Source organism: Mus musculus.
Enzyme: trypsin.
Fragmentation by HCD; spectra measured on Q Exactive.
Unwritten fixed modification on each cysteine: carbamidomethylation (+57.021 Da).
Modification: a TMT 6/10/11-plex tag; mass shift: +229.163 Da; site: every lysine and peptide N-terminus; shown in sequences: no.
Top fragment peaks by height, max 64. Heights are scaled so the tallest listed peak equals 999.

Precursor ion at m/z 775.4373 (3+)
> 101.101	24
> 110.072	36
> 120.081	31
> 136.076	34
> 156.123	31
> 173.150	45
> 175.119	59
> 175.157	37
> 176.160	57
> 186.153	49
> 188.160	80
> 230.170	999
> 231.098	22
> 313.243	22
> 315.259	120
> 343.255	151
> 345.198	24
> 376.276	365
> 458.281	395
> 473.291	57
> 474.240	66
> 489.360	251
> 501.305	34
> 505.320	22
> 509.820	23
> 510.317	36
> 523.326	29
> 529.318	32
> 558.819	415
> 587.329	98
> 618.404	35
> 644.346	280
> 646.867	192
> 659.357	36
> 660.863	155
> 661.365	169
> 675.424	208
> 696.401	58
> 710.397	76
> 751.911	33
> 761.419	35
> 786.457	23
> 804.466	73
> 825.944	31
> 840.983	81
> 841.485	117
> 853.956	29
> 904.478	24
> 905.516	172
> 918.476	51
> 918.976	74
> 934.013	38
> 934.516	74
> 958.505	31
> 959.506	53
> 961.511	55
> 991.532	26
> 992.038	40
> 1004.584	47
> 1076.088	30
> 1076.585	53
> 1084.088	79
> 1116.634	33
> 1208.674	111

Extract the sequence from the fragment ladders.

The 3+ precursor ion, m/z 775.4373, has neutral mass 2323.290 Da.

From the C-terminus, the y series, with water plus one proton (19.018) as its origin:
y1 376.276: +357.258 = K(+229.16)
y2 489.360: +113.084 = L/I
y3 618.404: +129.044 = E
y4 675.424: +57.020 = G
y5 804.466: +129.042 = E
y6 905.516: +101.050 = T
y7 1004.584: +99.068 = V
y9 1208.674: +204.090 = a mass that would fit F + G
From the final y ion to the full peptide (MH+): 1115.62 = a stretch that the mass alone does not identify

b series (read from the N-terminus; start 1.007, a proton):
b1 343.255: +342.248 = L/I with the terminal +229.16
b2 458.281: +115.026 = D
b3 529.318: +71.037 = A
b4 644.346: +115.028 = D
b6 1116.634: +472.288 = a mass that would fit D + K(+229.16)

Together the steps give LDAD{472.288}{204.090}VTEGELK, with each open stretch written as its mass. L is written for L/I.

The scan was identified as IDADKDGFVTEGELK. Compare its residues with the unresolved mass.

K[+229.1629]D accounts for the 472.288 gap (calc. 472.285).
GF accounts for the 204.090 gap (calc. 204.090).
Total: 2323.288 Da calculated, 2323.290 Da from the precursor.

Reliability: secure
Matched peaks: 230.170 whole tag, 558.819 b6++, 458.281 b2+, 376.276 y1+, 644.346 b4+, 489.360 y2+, 675.424 y4+, 905.516 y6+, 661.365 b8++ M+1, 660.863 b8++, 343.255 b1+, 315.259 a1+, 841.485 y11++ M+1, 1208.674 y9+, 587.329 b7++, 840.983 y11++, 710.397 b9++, 918.976 b13++ M+1, 934.516 y13++ M+1, 804.466 y5+, 473.291 int. DK, 918.476 b13++, 1004.584 y7+, 992.038 y14++ M+1, 934.013 y13++, 659.357 int. DADK, 618.404 y3+, 501.305 b5++, 1116.634 b6+, 751.911 b10-H2O++, 529.318 b3+, 120.081 F immonium, 853.956 b12++, 991.532 y14++, 786.457 y5-H2O+, 231.098 int. TE